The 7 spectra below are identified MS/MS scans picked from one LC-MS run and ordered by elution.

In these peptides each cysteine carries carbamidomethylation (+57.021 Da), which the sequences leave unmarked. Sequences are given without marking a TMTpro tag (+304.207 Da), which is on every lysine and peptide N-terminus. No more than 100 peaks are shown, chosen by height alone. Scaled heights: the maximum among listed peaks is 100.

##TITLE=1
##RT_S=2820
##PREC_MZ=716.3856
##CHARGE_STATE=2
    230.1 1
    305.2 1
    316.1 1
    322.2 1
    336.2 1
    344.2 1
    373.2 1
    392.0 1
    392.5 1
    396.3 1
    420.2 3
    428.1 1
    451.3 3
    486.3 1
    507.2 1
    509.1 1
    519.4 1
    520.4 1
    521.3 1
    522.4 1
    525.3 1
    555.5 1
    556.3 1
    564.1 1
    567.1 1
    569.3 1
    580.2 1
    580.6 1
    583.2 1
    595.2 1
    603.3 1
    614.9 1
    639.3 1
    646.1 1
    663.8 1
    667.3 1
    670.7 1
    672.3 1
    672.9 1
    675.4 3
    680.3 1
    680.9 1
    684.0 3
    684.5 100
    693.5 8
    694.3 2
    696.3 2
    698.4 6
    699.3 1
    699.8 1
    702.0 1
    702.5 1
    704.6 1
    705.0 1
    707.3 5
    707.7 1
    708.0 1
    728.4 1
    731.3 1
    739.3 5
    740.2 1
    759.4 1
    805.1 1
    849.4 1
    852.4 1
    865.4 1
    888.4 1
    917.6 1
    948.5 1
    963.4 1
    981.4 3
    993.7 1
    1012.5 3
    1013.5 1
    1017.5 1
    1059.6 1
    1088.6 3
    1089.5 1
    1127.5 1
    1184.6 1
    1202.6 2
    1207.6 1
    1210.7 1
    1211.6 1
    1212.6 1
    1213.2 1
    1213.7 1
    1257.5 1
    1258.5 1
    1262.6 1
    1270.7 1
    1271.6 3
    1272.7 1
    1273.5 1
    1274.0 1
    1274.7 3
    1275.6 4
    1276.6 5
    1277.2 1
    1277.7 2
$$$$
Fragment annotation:
451.3,y1
693.5,y3
1012.5,y6
420.2,b1
739.3,b4
981.4,b6
675.4,y3-H2O
707.3,prec-H2O++
694.3,y3 13C
740.2,b4 13C
1013.5,y6 13C
Candidates, best first:
  DM[+15.9949]GDLEK, 90%
Precursor error: -0.4 ppm; Organism: Streptomyces formicae; Order not shown by the fragments: M2-D4, L5-E6

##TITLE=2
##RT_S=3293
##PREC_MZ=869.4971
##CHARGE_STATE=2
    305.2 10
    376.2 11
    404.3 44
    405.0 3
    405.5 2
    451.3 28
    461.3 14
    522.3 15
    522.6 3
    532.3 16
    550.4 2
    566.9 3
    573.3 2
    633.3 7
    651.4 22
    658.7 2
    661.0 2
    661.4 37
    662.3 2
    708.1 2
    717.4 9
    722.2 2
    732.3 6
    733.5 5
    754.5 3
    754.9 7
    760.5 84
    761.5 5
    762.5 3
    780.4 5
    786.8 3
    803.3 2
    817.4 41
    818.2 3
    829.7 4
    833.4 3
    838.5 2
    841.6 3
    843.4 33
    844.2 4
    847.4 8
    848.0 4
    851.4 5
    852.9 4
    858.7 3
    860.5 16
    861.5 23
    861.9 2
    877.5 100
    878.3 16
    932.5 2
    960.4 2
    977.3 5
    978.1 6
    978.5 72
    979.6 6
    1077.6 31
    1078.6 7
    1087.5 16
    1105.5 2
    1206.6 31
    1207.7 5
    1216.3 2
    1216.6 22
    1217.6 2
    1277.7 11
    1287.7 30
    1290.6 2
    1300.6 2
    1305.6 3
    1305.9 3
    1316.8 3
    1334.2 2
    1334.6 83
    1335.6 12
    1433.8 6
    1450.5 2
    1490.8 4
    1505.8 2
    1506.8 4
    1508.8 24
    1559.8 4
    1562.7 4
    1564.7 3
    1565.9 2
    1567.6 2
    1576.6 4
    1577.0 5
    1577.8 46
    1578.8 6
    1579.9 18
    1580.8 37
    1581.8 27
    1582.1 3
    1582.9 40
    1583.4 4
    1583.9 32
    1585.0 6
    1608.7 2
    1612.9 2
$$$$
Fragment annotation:
451.3,y1
522.3,y2
651.4,y3
780.4,y4
877.5,y5
978.5,y6
1077.6,y7
1206.6,y8
1277.7,y9
1334.6,y10
404.3,b1
461.3,b2
532.3,b3
661.4,b4
760.5,b5
861.5,b6
1087.5,b8
1216.6,b9
1287.7,b10
1316.8,y10-H2O
843.4,b6-H2O
376.2,a1
662.3,b4 13C
761.5,b5 13C
844.2,b6-H2O 13C
979.6,y6 13C
1078.6,y7 13C
1207.7,y8 13C
1217.6,b9 13C
1335.6,y10 13C
Candidates, best first:
  VGAEVTPEEAK, 99%
Precursor error: -0.5 ppm; Organism: Streptomyces formicae; Order not shown by the fragments: none

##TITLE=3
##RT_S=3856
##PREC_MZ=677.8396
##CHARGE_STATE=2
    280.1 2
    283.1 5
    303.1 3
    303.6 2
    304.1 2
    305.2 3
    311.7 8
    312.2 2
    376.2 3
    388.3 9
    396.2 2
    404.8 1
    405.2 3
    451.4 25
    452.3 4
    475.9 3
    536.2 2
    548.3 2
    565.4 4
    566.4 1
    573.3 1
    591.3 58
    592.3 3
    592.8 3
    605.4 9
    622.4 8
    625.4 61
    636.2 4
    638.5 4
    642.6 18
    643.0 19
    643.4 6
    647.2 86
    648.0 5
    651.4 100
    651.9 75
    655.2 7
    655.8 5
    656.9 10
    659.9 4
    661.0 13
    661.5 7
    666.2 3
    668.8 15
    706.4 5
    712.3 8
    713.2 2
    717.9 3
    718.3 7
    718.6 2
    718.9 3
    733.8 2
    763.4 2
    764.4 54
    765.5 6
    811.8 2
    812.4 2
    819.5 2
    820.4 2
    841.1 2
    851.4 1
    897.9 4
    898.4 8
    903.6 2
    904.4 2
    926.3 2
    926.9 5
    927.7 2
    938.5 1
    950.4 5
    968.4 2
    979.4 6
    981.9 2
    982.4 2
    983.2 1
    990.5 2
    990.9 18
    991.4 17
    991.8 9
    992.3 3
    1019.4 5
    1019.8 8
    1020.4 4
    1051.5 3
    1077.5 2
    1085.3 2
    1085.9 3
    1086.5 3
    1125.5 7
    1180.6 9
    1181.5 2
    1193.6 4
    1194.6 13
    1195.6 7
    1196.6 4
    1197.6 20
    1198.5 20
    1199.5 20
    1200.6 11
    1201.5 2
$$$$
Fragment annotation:
405.2,y3
591.3,y4
706.4,y5
819.5,y6
979.4,y7
376.2,b1
536.2,b2
764.4,b4
950.4,b5
1051.5,b6
1180.6,b7
388.3,y3-NH3
668.8,prec-H2O++
592.3,y4 13C
765.5,b4 13C
1181.5,b7 13C
Candidates, best first:
  ACLDWTER, 90%
Precursor error: -1.9 ppm; Order not shown by the fragments: none

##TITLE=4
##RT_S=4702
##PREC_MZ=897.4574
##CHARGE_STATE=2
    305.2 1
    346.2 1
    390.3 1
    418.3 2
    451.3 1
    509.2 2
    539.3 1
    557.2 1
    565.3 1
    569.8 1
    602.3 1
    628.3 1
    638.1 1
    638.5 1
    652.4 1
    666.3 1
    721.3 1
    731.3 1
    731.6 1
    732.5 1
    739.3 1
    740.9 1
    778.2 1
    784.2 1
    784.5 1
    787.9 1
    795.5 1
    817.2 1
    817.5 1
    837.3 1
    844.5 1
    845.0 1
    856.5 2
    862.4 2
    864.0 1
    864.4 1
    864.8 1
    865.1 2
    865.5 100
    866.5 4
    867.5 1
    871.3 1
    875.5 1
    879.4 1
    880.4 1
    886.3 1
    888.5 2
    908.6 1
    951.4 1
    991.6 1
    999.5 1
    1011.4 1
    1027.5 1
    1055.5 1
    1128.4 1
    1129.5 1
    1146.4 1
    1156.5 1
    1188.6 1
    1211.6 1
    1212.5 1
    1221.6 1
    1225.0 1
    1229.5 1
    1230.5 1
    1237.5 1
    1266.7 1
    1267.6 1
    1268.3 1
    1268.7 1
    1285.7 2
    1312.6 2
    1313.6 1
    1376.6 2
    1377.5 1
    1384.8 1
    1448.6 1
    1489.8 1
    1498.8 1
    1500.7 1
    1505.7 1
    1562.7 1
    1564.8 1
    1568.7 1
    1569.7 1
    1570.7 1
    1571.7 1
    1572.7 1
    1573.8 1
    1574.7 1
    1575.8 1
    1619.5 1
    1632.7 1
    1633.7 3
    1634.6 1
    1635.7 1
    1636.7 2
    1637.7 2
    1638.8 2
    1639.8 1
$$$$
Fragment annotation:
509.2,y5
Candidates, best first:
  LM[+15.9949]TELFTEYGGGR, 90%
Precursor error: +0.7 ppm; Organism: Streptomyces formicae; Order not shown by the fragments: L1-E8, Y9-R13

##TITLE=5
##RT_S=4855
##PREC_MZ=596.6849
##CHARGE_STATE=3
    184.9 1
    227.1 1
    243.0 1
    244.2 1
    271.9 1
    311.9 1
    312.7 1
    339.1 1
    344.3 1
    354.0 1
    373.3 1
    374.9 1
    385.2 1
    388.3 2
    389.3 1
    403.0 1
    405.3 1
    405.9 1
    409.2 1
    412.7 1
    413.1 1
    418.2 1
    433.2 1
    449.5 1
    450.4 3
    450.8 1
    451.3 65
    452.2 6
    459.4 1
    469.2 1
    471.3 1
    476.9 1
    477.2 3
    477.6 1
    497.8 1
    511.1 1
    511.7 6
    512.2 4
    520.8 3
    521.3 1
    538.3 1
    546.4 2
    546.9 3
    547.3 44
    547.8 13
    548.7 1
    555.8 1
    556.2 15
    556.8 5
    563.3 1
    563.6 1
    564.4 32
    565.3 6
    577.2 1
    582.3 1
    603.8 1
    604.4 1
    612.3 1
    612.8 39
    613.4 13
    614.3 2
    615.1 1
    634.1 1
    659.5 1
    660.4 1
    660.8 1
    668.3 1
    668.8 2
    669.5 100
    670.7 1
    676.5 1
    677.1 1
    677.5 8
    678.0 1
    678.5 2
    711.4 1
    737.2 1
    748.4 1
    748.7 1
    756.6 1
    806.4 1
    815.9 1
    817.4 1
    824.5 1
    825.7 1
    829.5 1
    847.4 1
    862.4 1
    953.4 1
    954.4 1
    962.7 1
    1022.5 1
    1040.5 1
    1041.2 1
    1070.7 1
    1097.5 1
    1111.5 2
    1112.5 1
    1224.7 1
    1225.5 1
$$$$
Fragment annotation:
451.3,y1
564.4,y2
677.5,y3
477.2,b5++
520.8,b6++
556.2,b7++
612.8,b8++
669.5,b9++
511.7,b6-H2O++
547.3,b7-H2O++
452.2,y1 13C
Candidates, best first:
  NYELESALLK, 90%
Precursor error: +0.2 ppm; Organism: Streptomyces formicae; Order not shown by the fragments: N1-E5

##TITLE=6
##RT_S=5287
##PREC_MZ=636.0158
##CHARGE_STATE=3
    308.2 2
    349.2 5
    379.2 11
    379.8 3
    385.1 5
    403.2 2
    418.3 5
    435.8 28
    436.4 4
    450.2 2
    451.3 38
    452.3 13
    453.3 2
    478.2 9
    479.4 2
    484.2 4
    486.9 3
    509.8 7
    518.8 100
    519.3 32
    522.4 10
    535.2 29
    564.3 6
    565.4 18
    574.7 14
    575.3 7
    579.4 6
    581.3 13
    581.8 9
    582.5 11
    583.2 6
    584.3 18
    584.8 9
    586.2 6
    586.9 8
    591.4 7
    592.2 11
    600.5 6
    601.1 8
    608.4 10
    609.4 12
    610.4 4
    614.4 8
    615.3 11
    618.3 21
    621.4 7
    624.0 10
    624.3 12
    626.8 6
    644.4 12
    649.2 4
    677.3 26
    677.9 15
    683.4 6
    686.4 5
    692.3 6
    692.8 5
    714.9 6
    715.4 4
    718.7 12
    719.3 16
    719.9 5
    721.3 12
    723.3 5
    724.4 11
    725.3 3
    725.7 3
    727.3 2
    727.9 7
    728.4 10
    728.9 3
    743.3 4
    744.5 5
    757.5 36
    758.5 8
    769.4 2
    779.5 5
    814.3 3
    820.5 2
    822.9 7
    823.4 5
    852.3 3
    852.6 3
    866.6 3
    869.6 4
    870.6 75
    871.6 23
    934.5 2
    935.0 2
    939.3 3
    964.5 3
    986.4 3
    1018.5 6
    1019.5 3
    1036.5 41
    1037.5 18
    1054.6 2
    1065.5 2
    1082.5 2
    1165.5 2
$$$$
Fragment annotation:
349.2,y3
478.2,y4
535.2,y5
721.3,y7
852.3,y8
939.3,y9
1036.5,y10
518.8,y10++
575.3,y11++
418.3,b1
644.4,b3
757.5,b4
870.6,b5
435.8,b5++
1054.6,b7
686.4,b10++
714.9,b11++
779.5,b12++
822.9,b13++
584.3,b8-H2O++
479.4,y4 13C
758.5,b4 13C
871.6,b5 13C
1037.5,y10 13C
Candidates, best first:
  LPEILPSMSVGESSR, 99%
Precursor error: +2.8 ppm; Organism: Streptomyces formicae; Order not shown by the fragments: P2-E3, S9-V10, S14-R15

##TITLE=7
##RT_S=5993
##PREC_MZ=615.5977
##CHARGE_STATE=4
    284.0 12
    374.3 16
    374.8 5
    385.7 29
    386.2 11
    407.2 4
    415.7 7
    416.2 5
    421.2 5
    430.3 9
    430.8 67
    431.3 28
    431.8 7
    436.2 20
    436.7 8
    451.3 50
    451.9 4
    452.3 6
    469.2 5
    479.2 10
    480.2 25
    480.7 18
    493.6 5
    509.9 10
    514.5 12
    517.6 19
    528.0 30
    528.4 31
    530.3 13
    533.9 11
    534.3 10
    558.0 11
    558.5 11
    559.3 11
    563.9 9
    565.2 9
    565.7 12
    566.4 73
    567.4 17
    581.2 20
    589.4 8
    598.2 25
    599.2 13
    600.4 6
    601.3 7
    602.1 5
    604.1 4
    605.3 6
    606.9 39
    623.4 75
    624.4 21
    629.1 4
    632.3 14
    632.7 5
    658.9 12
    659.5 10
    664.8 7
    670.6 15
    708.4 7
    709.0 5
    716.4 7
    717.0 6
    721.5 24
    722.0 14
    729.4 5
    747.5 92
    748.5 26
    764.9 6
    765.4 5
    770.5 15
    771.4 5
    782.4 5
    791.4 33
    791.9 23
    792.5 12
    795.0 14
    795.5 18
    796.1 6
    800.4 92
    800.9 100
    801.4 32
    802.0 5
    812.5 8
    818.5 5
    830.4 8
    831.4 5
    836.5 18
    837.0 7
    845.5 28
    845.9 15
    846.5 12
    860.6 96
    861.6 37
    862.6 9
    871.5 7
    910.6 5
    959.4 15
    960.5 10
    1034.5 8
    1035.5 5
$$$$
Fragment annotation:
451.3,y1
566.4,y2
623.4,y3
770.5,y4
385.7,y4++
871.5,y5
509.9,y6++
658.9,y9++
716.4,y10++
800.9,y12++
747.5,b4
860.6,b5
721.5,b11++
795.0,b12++
845.5,b13++
836.5,b13-H2O++
567.4,y2 13C
624.4,y3 13C
748.5,b4 13C
771.4,y4 13C
861.6,b5 13C
Candidates, best first:
  VTLELPADGQLFTFGDK, 99%
Precursor error: +0.5 ppm; Organism: Streptomyces formicae; Order not shown by the fragments: V1-E4, P6-A7, G9-L11

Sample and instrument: The analysed material came from Streptomyces formicae. Conditions of this sample: material: whole-cell biomass; medium: SFM agar; time: 5 days growth. Enzyme used for proteolysis: trypsin. These are CID spectra acquired on Orbitrap Eclipse. Fragment masses are of low resolution, good to about 0.5 m/z.